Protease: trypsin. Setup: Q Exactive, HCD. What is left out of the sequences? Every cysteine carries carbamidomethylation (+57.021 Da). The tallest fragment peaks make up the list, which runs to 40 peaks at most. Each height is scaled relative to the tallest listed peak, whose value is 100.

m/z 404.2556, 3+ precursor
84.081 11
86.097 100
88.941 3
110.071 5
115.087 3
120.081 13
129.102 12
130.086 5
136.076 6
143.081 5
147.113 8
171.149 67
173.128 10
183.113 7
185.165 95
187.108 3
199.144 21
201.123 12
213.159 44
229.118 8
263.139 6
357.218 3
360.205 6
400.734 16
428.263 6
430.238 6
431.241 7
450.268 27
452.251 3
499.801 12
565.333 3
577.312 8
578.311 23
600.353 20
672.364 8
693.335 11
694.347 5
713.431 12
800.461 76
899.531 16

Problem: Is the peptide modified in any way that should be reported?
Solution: Negative.

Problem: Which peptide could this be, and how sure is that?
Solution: VLVVSIARPEK
Probability correct: 99%

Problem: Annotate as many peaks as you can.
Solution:
147.113: y1
187.108: y3(2+)
713.431: y6
357.218: y6(2+)
800.461: y7
400.734: y7(2+)
899.531: y8
450.268: y8(2+)
499.801: y9(2+)
213.159: b2
129.102: y1-H2O
130.086: y1-NH3
185.165: a2
171.149: internal VV-CO
173.128: internal SI-CO
183.113: internal SI-H2O
199.144: internal VV
201.123: internal SI
428.263: internal SIAR
84.081: imm. K-NH3
86.097: imm. L/I